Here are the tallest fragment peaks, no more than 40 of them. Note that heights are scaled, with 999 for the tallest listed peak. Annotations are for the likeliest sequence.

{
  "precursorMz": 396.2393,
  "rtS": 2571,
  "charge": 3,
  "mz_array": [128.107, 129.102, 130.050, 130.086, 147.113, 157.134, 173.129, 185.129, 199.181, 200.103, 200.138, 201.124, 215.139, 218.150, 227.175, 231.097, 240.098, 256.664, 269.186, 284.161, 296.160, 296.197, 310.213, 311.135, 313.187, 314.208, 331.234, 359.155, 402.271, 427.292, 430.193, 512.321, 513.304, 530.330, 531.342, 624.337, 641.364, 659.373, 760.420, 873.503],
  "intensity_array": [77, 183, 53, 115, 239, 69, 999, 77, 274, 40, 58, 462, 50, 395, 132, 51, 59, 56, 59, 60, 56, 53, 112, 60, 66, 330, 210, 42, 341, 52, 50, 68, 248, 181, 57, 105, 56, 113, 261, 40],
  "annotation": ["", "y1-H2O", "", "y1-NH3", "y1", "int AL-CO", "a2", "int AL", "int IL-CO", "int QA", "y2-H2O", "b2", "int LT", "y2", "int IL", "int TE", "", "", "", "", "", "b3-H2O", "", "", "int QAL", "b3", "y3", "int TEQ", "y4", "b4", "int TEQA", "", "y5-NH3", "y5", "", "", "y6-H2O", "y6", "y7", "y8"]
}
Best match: SILLTEQALAK (99%)
Formula: C53H95N13O17
Calculated mass: 1185.6969 Da
Intensity explained: 86%
Cleavages seen: 9 of 10
From protein: Extracellular glycoprotein lacritin (LACRT, Q9GZZ8)
Order not fixed by the main ion series: S1-I2

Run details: The sample originates from Homo sapiens. Proteolytic enzyme: trypsin. Fragmentation by HCD.